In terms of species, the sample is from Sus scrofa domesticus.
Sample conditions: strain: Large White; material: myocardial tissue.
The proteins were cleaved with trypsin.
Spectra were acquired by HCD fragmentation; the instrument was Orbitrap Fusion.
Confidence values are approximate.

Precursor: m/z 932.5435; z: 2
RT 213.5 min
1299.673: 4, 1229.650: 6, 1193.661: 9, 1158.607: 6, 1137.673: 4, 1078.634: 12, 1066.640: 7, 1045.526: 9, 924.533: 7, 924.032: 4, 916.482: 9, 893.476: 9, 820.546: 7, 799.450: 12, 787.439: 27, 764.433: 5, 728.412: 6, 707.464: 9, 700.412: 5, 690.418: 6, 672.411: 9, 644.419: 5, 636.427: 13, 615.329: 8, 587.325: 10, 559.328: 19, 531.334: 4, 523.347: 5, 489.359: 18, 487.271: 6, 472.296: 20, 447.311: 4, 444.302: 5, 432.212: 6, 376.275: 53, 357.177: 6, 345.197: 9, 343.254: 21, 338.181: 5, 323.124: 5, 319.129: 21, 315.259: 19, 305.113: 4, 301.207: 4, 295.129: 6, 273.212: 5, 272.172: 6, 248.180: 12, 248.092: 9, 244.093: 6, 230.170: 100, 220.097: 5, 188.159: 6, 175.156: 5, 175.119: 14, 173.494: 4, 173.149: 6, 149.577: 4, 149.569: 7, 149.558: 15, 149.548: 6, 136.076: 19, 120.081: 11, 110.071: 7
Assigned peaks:
mz,ion
376.28,y(1)
489.36,y(2)
636.43,y(3)
707.46,y(4)
820.55,y(5)
1078.63,y(7)
343.25,b(1)
472.30,b(2)
559.33,b(3)
672.41,b(4)
315.26,a(1)
444.30,a(2)
531.33,a(3)
644.42,a(4)
924.03,p-NH3++
357.18,LNE internal
120.08,immonium F
230.17,whole tag
924.53,p-NH3++ 13C
Potential peptides:
* [TMT6plex]-IESLNEEIAFLK[TMT6plex] (0.65)
* [TMT6plex]-IESLNEELAFLK[TMT6plex] (0.30)
These differ only by I and L, which have the same mass.
Likely also present: [TMT6plex]-AGEQLAPFLPQLVPR/2 at m/z 933.05, with y(1) 175.12, y(2) 272.17, b(3) 487.27, b(4) 615.33, b(5) 728.41, b(6) 799.45, y(9) 1066.64, y(10) 1137.67